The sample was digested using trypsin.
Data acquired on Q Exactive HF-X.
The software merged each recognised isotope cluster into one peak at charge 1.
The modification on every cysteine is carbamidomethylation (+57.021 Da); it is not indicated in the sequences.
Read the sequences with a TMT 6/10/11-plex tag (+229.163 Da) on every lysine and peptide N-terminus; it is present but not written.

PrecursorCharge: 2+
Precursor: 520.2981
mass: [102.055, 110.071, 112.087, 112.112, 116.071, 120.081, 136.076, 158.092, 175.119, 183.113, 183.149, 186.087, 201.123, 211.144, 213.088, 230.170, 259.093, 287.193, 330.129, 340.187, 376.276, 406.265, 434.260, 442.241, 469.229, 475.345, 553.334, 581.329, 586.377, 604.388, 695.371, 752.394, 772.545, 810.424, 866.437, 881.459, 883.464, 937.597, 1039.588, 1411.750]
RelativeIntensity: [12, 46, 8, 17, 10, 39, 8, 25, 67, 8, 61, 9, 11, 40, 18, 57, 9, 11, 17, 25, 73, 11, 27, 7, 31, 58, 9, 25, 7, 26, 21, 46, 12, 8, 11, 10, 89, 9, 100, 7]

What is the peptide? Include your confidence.
GFFNGLR
ID confidence: 0.99

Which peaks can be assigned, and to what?
immonium R-NH3 = 112.087, immonium F = 120.081, y1-NH3 = 158.092, y1 = 175.119, intact tag = 230.170, b1 = 287.193, a2 = 406.265, b2 = 434.260, y4-NH3 = 442.241, a3 = 553.334, b3 = 581.329, b4 = 695.371, b5 = 752.394, p = 1039.588

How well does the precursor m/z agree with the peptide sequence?
Taking 520.2980 as the calculated m/z, the error equals +0.3 ppm.

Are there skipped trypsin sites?
None.

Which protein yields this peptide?
Dehydrogenase/reductase SDR family member 7 (DHRS7, Q9Y394), residues 212 to 218.